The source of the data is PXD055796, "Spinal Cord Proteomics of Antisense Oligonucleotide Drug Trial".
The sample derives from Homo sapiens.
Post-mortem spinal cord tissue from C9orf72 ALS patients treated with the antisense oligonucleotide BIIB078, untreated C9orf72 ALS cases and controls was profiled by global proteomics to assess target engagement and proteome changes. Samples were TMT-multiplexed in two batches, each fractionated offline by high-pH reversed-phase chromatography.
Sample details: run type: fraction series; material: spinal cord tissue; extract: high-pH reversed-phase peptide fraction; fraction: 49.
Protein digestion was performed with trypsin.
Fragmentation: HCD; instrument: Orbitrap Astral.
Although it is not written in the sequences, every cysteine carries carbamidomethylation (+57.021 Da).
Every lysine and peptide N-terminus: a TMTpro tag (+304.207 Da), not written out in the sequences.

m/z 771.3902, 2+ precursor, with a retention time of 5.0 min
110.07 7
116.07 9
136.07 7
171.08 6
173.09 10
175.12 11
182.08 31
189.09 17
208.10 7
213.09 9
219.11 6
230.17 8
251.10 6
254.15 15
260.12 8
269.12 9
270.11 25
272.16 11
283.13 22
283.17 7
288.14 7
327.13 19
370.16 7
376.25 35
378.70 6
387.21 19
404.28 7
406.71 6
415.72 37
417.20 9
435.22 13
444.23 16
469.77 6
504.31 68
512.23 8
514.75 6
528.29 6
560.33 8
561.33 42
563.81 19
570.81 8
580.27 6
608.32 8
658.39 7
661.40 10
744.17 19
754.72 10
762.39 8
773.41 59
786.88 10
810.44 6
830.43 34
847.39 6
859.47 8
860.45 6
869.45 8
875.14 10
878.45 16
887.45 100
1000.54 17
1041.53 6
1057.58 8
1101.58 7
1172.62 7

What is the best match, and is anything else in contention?
AQGPDGGLTASTY (confident)

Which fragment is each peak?
136.07,Imm-Y
171.08,int ST-H2O
173.09,int TA
182.08,y1
189.09,int ST
213.09,int PD
254.15,int GLT-H2O
260.12,int TAS
270.11,int GPD
272.16,int GLT
283.13,y2
327.13,int GPDG
370.16,y3
376.25,b1
504.31,b2
561.33,b3
658.39,b4
762.39,parent-H2O 2+
773.41,b5
830.43,b6
869.45,b7-H2O
887.45,b7
1000.54,b8
1101.58,b9
1172.62,b10

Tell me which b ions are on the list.
b1, b2, b3, b4, b5, b6, b7, b8, b9 and b10.

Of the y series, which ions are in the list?
y1, y2 and y3.

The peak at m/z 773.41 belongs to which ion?
At m/z 773.41 the ion is b5, which denotes the first 5 residues (AQGPD), charge 1+.

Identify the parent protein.
Nicotinate phosphoribosyltransferase (NAPRT, Q6XQN6), residues 173 to 185.